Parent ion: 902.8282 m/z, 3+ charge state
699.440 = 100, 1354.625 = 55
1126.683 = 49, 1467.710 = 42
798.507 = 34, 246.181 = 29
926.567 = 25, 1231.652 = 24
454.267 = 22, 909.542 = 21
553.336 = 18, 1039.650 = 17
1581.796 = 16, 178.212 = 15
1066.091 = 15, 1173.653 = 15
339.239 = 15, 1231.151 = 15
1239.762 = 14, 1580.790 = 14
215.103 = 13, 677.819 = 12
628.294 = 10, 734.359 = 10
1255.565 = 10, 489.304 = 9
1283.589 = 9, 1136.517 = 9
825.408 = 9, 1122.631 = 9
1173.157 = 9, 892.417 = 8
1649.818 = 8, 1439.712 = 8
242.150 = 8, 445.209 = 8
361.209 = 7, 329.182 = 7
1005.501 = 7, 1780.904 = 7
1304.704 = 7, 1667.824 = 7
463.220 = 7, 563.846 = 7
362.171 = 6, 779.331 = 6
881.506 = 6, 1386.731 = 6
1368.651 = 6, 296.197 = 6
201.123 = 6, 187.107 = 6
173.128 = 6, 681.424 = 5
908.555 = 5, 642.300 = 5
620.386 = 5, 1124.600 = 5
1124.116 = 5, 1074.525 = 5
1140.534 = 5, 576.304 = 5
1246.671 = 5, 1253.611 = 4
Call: VDFTLSSDRDFALLSLQVPLKDVK [very strong, 99%]
Modifications: none
Formula: C123H200N30O38
Monoisotopic mass: 2705.4640 Da
Matched intensity: 87%
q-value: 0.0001
Explained peaks: 173.128 is internal-LS-CO, 187.107 is a2, 201.123 is internal-LS, 215.103 is b2, 242.150 is internal-LQ, 246.181 is y2, 329.182 is internal-SLQ, 339.239 is internal-PLK, 361.209 is y3, 362.171 is b3, 445.209 is b4-H2O, 454.267 is internal-PLKD, 463.220 is b4, 489.304 is y4, 553.336 is internal-PLKDV, 563.846 is y10(2+), 576.304 is b5, 620.386 is y11(2+), 642.300 is b11(2+), 677.819 is b12(2+), 681.424 is y6-H2O, 699.440 is y6, 734.359 is b13(2+), 798.507 is y7, 825.408 is b15-H2O(2+), 908.555 is y8-H2O, 909.542 is y8-NH3, 926.567 is y8, 1039.650 is y9, 1066.091 is y19(2+), 1122.631 is y20(2+), 1126.683 is y10, 1136.517 is b10, 1173.157 is y21(2+), 1173.653 is y21(2+)+i, 1231.151 is b22(2+), 1231.652 is b22(2+)+i, 1239.762 is y11, 1283.589 is b11, 1354.625 is b12, 1439.712 is a13, 1467.710 is b13, 1580.790 is b14, 1581.796 is b14+i, 1649.818 is b15-H2O, 1667.824 is b15, 1780.904 is b16

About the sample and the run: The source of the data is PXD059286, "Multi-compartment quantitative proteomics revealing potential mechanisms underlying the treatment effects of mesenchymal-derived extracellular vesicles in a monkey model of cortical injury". Taxon: Macaca mulatta. Recorded for this sample: material: depleted plasma; health: cortical injury of primary motor cortex; time: 14 days after injury (before second infusion). The peptides result from digestion with trypsin. Measured on Orbitrap Fusion Lumos (HCD).